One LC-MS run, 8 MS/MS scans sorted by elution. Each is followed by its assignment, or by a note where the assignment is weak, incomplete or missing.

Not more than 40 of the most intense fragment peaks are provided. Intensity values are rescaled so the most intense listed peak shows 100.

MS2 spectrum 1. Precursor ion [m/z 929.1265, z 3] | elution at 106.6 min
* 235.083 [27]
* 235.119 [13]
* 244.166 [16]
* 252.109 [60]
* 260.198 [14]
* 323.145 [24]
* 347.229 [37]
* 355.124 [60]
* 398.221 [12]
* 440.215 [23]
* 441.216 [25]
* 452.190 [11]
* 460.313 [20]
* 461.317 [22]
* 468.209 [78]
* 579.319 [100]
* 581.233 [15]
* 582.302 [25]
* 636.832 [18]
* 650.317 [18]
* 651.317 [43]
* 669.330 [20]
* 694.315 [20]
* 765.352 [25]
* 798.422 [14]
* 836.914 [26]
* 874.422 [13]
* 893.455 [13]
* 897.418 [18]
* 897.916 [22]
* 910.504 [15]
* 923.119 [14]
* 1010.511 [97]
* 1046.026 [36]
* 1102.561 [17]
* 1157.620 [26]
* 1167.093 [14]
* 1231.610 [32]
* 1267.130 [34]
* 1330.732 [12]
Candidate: NHAEELAPHLPTSDDPARELSETVR at M+1 [0.90]
Modifications: none
Chemical formula: C117H186N36O43
Bonds covered: 10 of 24
Source protein: Proteasomal ubiquitin receptor ADRM1 homolog (rpn-13, Q09289)
Residues: 263-287
Neutral mass: 2784.358 Da (M+1 peak)
Residues the ladder does not order: N1-H2, P8-H9, P11-D14, P16-R25
Peak identities:
* 235.083 [27] (b2-NH3)
* 235.119 [13] (int PH)
* 244.166 [16] (?)
* 252.109 [60] (b2)
* 260.198 [14] (?)
* 323.145 [24] (b3)
* 347.229 [37] (?)
* 355.124 [60] (?)
* 398.221 [12] (?)
* 440.215 [23] (?)
* 441.216 [25] (?)
* 452.190 [11] (b4)
* 460.313 [20] (?)
* 461.317 [22] (?)
* 468.209 [78] (?)
* 579.319 [100] (y10^2)
* 581.233 [15] (b5)
* 582.302 [25] (?)
* 636.832 [18] (y11^2)
* 650.317 [18] (?)
* 651.317 [43] (?)
* 669.330 [20] (?)
* 694.315 [20] (b6)
* 765.352 [25] (b7)
* 798.422 [14] (?)
* 836.914 [26] (y15^2)
* 874.422 [13] (?)
* 893.455 [13] (y16^2)
* 897.418 [18] (?)
* 897.916 [22] (?)
* 910.504 [15] (?)
* 923.119 [14] (precursor-NH3^3)
* 1010.511 [97] (y18^2)
* 1046.026 [36] (y19^2)
* 1102.561 [17] (y20^2)
* 1157.620 [26] (y10)
* 1167.093 [14] (y21^2)
* 1231.610 [32] (y22^2)
* 1267.130 [34] (y23^2)
* 1330.732 [12] (?)

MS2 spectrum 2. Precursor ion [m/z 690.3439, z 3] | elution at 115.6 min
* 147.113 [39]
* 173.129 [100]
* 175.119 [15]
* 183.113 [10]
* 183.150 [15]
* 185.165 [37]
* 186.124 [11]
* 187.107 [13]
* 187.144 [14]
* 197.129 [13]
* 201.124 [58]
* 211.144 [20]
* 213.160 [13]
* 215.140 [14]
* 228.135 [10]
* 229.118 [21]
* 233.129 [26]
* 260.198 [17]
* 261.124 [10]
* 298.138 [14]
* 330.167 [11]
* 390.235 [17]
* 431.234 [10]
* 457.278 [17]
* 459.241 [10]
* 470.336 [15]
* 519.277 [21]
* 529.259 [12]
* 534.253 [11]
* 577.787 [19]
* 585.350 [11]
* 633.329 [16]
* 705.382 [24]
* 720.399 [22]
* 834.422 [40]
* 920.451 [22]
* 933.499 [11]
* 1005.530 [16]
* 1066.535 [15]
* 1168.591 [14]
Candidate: TVVETFTQNDVESVEGSVK at M+1 [0.90]
Modifications: none
Chemical formula: C88H142N22O35
Bonds covered: 7 of 18
Source protein: E2F-associated phosphoprotein (CELE_F48E8.2, Q09395)
Residues: 239-257
Neutral mass: 2068.010 Da (M+1 peak)
Residues the ladder does not order: T1-V2, V3-D10, S13-V14, G16-V18
Peak identities:
* 147.113 [39] (y1)
* 173.129 [100] (a2)
* 175.119 [15] (?)
* 183.113 [10] (b2-H2O)
* 183.150 [15] (?)
* 185.165 [37] (?)
* 186.124 [11] (?)
* 187.107 [13] (y4-NH3^2)
* 187.144 [14] (?)
* 197.129 [13] (?)
* 201.124 [58] (b2)
* 211.144 [20] (?)
* 213.160 [13] (?)
* 215.140 [14] (?)
* 228.135 [10] (?)
* 229.118 [21] (int VE)
* 233.129 [26] (?)
* 260.198 [17] (?)
* 261.124 [10] (?)
* 298.138 [14] (?)
* 330.167 [11] (int VET)
* 390.235 [17] (y4)
* 431.234 [10] (?)
* 457.278 [17] (?)
* 459.241 [10] (?)
* 470.336 [15] (?)
* 519.277 [21] (y5)
* 529.259 [12] (?)
* 534.253 [11] (?)
* 577.787 [19] (?)
* 585.350 [11] (?)
* 633.329 [16] (?)
* 705.382 [24] (y7)
* 720.399 [22] (?)
* 834.422 [40] (y8)
* 920.451 [22] (?)
* 933.499 [11] (y9)
* 1005.530 [16] (?)
* 1066.535 [15] (?)
* 1168.591 [14] (?)

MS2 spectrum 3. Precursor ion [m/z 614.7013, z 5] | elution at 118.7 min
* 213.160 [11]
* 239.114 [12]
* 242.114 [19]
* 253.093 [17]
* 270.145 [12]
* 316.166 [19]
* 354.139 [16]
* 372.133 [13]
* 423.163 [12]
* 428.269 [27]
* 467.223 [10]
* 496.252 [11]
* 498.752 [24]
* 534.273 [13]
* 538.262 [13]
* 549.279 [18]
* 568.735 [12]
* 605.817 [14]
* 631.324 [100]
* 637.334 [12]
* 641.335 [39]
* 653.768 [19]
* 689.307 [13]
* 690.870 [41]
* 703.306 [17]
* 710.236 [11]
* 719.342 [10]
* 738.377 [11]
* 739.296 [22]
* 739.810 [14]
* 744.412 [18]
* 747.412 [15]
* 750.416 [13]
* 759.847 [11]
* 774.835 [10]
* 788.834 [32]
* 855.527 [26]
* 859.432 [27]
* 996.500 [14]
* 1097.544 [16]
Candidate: GNP[Oxidation]GHDGDDGKP[Oxidation]GAP[Oxidation]GVIVAITHDIPGGC[Carbamidomethyl]IK [0.30]
Neutral mass: 3068.470 Da
Peak identities:
* 213.160 [11] (int VI)
* 239.114 [12] (int TH)
* 242.114 [19] (int P[Oxidation]GA)
* 253.093 [17] (int HD)
* 270.145 [12] (int P[Oxidation]GV)
* 316.166 [19] (y6^2)
* 354.139 [16] (int THD)
* 372.133 [13] (int PGGC[Carbamidomethyl])
* 423.163 [12] (int P[Oxidation]GHD)
* 428.269 [27] (?)
* 467.223 [10] (int ITHD)
* 496.252 [11] (?)
* 498.752 [24] (y9^2)
* 534.273 [13] (y5)
* 538.262 [13] (?)
* 549.279 [18] (y10^2)
* 568.735 [12] (?)
* 605.817 [14] (y11^2)
* 631.324 [100] (y6)
* 637.334 [12] (?)
* 641.335 [39] (y12^2)
* 653.768 [19] (?)
* 689.307 [13] (?)
* 690.870 [41] (y13^2)
* 703.306 [17] (?)
* 710.236 [11] (?)
* 719.342 [10] (?)
* 738.377 [11] (?)
* 739.296 [22] (b16^2)
* 739.810 [14] (?)
* 744.412 [18] (y7)
* 747.412 [15] (y14^2)
* 750.416 [13] (?)
* 759.847 [11] (?)
* 774.835 [10] (?)
* 788.834 [32] (b17^2)
* 855.527 [26] (?)
* 859.432 [27] (y8)
* 996.500 [14] (y9)
* 1097.544 [16] (y10)

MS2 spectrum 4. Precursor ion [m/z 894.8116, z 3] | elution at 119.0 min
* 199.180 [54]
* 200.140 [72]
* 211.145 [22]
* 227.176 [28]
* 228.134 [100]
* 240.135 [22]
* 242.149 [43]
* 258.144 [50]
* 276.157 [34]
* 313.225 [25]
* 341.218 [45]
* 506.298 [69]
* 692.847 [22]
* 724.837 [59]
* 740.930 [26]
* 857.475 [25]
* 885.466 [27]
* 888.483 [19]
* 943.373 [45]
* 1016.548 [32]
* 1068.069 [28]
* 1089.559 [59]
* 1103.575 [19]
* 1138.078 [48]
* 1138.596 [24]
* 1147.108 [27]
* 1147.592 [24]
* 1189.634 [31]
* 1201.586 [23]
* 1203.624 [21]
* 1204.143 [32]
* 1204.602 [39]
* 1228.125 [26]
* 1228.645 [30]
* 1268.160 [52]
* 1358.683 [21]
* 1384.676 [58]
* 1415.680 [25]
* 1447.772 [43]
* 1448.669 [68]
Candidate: LLAETEDARSDVDRHLTVIASLEK at M+1 [0.90]
Modifications: none
Chemical formula: C114H193N33O41
Bonds covered: 8 of 23
Source protein: Myosin-1 (myo-1, P02567)
Residues: 1428-1451
Neutral mass: 2681.413 Da (M+1 peak)
Residues the ladder does not order: A3-D11, V12-D13, R14-I19
Peak identities:
* 199.180 [54] (a2)
* 200.140 [72] (?)
* 211.145 [22] (?)
* 227.176 [28] (b2)
* 228.134 [100] (?)
* 240.135 [22] (?)
* 242.149 [43] (?)
* 258.144 [50] (y2-H2O)
* 276.157 [34] (y2)
* 313.225 [25] (?)
* 341.218 [45] (?)
* 506.298 [69] (?)
* 692.847 [22] (?)
* 724.837 [59] (?)
* 740.930 [26] (y13^2)
* 857.475 [25] (?)
* 885.466 [27] (?)
* 888.483 [19] (precursor-H2O^3)
* 943.373 [45] (?)
* 1016.548 [32] (?)
* 1068.069 [28] (b19^2)
* 1089.559 [59] (?)
* 1103.575 [19] (b20^2)
* 1138.078 [48] (b21-H2O^2)
* 1138.596 [24] (b21-NH3^2)
* 1147.108 [27] (b21^2)
* 1147.592 [24] (?)
* 1189.634 [31] (?)
* 1201.586 [23] (b11)
* 1203.624 [21] (b22^2)
* 1204.143 [32] (?)
* 1204.602 [39] (?)
* 1228.125 [26] (y22^2)
* 1228.645 [30] (?)
* 1268.160 [52] (b23^2)
* 1358.683 [21] (?)
* 1384.676 [58] (?)
* 1415.680 [25] (b13)
* 1447.772 [43] (?)
* 1448.669 [68] (?)

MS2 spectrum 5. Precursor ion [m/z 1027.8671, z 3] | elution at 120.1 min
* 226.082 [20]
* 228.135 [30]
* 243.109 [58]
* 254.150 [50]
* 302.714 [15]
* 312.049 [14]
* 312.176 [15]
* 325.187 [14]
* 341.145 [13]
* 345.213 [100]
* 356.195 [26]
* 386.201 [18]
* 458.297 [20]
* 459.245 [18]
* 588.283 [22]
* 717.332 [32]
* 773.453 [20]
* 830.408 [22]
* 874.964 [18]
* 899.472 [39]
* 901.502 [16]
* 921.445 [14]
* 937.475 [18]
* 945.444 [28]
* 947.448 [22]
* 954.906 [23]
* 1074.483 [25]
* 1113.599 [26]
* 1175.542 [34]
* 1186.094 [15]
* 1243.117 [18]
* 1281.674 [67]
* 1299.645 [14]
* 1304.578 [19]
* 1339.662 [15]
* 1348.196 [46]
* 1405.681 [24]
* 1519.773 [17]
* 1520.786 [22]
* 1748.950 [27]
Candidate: ASINPLNNELEHPNQKPAPDQPFALPTK at M+1 [0.90]
Modifications: none
Chemical formula: C137H214N38O43
Bonds covered: 11 of 27
Source protein: Probable holocytochrome-c-type synthase (cchl-1, P53703)
Residues: 64-91
Neutral mass: 3080.579 Da (M+1 peak)
Residues the ladder does not order: A1-N4, N8-H12, P13-K16, P17-A18, P19-D20, P22-A24, P26-K28
Peak identities:
* 226.082 [20] (?)
* 228.135 [30] (int IN)
* 243.109 [58] (int NQ)
* 254.150 [50] (b3-H2O)
* 302.714 [15] (?)
* 312.049 [14] (?)
* 312.176 [15] (?)
* 325.187 [14] (int INP)
* 341.145 [13] (int PDQ)
* 345.213 [100] (y3)
* 356.195 [26] (?)
* 386.201 [18] (b4)
* 458.297 [20] (y4)
* 459.245 [18] (?)
* 588.283 [22] (?)
* 717.332 [32] (?)
* 773.453 [20] (y7)
* 830.408 [22] (?)
* 874.964 [18] (y16^2)
* 899.472 [39] (?)
* 901.502 [16] (y8)
* 921.445 [14] (?)
* 937.475 [18] (?)
* 945.444 [28] (?)
* 947.448 [22] (?)
* 954.906 [23] (?)
* 1074.483 [25] (?)
* 1113.599 [26] (y10)
* 1175.542 [34] (?)
* 1186.094 [15] (y21^2)
* 1243.117 [18] (y22^2)
* 1281.674 [67] (y12)
* 1299.645 [14] (y23^2)
* 1304.578 [19] (?)
* 1339.662 [15] (y24-NH3^2)
* 1348.196 [46] (y24^2)
* 1405.681 [24] (?)
* 1519.773 [17] (?)
* 1520.786 [22] (y14-NH3)
* 1748.950 [27] (y16)

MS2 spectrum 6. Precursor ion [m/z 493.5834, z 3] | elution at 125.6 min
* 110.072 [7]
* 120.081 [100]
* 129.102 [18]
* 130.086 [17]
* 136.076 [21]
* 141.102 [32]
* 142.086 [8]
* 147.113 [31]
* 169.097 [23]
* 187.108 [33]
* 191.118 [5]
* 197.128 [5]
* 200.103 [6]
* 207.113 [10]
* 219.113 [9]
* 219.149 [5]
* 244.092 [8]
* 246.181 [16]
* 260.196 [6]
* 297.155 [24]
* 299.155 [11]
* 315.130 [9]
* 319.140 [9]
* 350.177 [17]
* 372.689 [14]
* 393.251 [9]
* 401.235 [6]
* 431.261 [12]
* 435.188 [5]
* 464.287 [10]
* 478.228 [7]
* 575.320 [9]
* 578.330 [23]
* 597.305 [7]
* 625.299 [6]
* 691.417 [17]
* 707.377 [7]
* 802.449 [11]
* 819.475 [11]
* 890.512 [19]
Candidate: AYK[Carboxymethyl]GFFDQAFVK [0.70]
Neutral mass: 1477.728 Da
Peak identities:
* 110.072 [7] (?)
* 120.081 [100] (F immonium)
* 129.102 [18] (y1-H2O)
* 130.086 [17] (y1-NH3)
* 136.076 [21] (Y immonium)
* 141.102 [32] (?)
* 142.086 [8] (?)
* 147.113 [31] (y1)
* 169.097 [23] (?)
* 187.108 [33] (?)
* 191.118 [5] (int AF-CO)
* 197.128 [5] (y3^2)
* 200.103 [6] (int QA)
* 207.113 [10] (a2)
* 219.113 [9] (int AF)
* 219.149 [5] (?)
* 244.092 [8] (int DQ)
* 246.181 [16] (y2)
* 260.196 [6] (?)
* 297.155 [24] (?)
* 299.155 [11] (?)
* 315.130 [9] (int DQA)
* 319.140 [9] (?)
* 350.177 [17] (?)
* 372.689 [14] (?)
* 393.251 [9] (y3)
* 401.235 [6] (?)
* 431.261 [12] (?)
* 435.188 [5] (?)
* 464.287 [10] (y4)
* 478.228 [7] (b4)
* 575.320 [9] (y5-NH3)
* 578.330 [23] (?)
* 597.305 [7] (a5)
* 625.299 [6] (b5)
* 691.417 [17] (?)
* 707.377 [7] (y6)
* 802.449 [11] (?)
* 819.475 [11] (?)
* 890.512 [19] (?)

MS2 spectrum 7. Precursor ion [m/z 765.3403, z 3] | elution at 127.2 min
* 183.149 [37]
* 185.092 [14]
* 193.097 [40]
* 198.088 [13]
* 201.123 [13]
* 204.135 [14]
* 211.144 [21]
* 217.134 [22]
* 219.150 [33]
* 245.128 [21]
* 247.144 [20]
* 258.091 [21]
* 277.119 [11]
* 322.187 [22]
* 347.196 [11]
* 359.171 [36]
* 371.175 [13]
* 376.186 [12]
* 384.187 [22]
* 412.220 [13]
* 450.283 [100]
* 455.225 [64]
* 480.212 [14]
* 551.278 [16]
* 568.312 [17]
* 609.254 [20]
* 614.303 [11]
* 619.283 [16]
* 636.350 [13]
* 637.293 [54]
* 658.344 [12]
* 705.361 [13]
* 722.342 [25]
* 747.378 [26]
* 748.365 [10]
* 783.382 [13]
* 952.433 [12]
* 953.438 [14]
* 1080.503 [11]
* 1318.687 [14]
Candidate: GYPFNPC[Carbamidomethyl]LTQDNYLEM[Oxidation]EGK at M+2 [0.60]
Neutral mass: 2292.999 Da (M+2 peak)
Peak identities:
* 183.149 [37] (?)
* 185.092 [14] (?)
* 193.097 [40] (a2)
* 198.088 [13] (?)
* 201.123 [13] (?)
* 204.135 [14] (y2)
* 211.144 [21] (?)
* 217.134 [22] (?)
* 219.150 [33] (?)
* 245.128 [21] (?)
* 247.144 [20] (?)
* 258.091 [21] (?)
* 277.119 [11] (?)
* 322.187 [22] (?)
* 347.196 [11] (?)
* 359.171 [36] (?)
* 371.175 [13] (?)
* 376.186 [12] (?)
* 384.187 [22] (?)
* 412.220 [13] (?)
* 450.283 [100] (?)
* 455.225 [64] (?)
* 480.212 [14] (y4)
* 551.278 [16] (?)
* 568.312 [17] (?)
* 609.254 [20] (y5)
* 614.303 [11] (?)
* 619.283 [16] (?)
* 636.350 [13] (?)
* 637.293 [54] (?)
* 658.344 [12] (y6-CH4SO)
* 705.361 [13] (?)
* 722.342 [25] (y6)
* 747.378 [26] (?)
* 748.365 [10] (?)
* 783.382 [13] (?)
* 952.433 [12] (?)
* 953.438 [14] (?)
* 1080.503 [11] (?)
* 1318.687 [14] (?)

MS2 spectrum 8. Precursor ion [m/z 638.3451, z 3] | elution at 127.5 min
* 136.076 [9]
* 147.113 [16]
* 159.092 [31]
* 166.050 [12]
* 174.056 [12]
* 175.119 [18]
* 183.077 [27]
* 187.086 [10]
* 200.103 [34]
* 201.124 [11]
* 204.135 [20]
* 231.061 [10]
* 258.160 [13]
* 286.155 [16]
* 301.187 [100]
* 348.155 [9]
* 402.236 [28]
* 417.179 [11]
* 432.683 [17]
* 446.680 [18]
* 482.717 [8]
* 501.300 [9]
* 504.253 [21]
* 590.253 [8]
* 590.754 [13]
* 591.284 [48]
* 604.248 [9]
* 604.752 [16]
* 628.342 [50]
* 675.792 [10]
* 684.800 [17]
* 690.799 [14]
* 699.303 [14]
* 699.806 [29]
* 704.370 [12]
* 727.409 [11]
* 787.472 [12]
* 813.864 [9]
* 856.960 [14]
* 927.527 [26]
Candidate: AQEDELRSIANAIVTPGK at M+1 [0.90]
Modifications: none
Chemical formula: C81H138N24O29
Bonds covered: 6 of 17
Source protein: Fructose-bisphosphate aldolase 1 (aldo-1, P54216)
Residues: 11-28
Neutral mass: 1912.013 Da (M+1 peak)
Residues the ladder does not order: A1-Q2, E3-I13
Peak identities:
* 136.076 [9] (?)
* 147.113 [16] (y1)
* 159.092 [31] (?)
* 166.050 [12] (?)
* 174.056 [12] (?)
* 175.119 [18] (?)
* 183.077 [27] (b2-NH3)
* 187.086 [10] (?)
* 200.103 [34] (b2)
* 201.124 [11] (?)
* 204.135 [20] (y2)
* 231.061 [10] (?)
* 258.160 [13] (?)
* 286.155 [16] (?)
* 301.187 [100] (y3)
* 348.155 [9] (?)
* 402.236 [28] (y4)
* 417.179 [11] (?)
* 432.683 [17] (?)
* 446.680 [18] (?)
* 482.717 [8] (?)
* 501.300 [9] (y5)
* 504.253 [21] (?)
* 590.253 [8] (?)
* 590.754 [13] (?)
* 591.284 [48] (?)
* 604.248 [9] (?)
* 604.752 [16] (?)
* 628.342 [50] (?)
* 675.792 [10] (?)
* 684.800 [17] (?)
* 690.799 [14] (?)
* 699.303 [14] (?)
* 699.806 [29] (?)
* 704.370 [12] (?)
* 727.409 [11] (?)
* 787.472 [12] (?)
* 813.864 [9] (?)
* 856.960 [14] (y16^2)
* 927.527 [26] (?)

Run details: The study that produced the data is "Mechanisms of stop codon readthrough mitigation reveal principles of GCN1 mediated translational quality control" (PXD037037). Species listed for the study: Caenorhabditis elegans and Homo sapiens. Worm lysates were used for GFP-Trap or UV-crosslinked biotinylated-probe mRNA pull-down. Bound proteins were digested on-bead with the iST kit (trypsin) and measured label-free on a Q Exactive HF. The enzyme used for digestion was trypsin. Note that the data were acquired on Q Exactive HF with HCD fragmentation.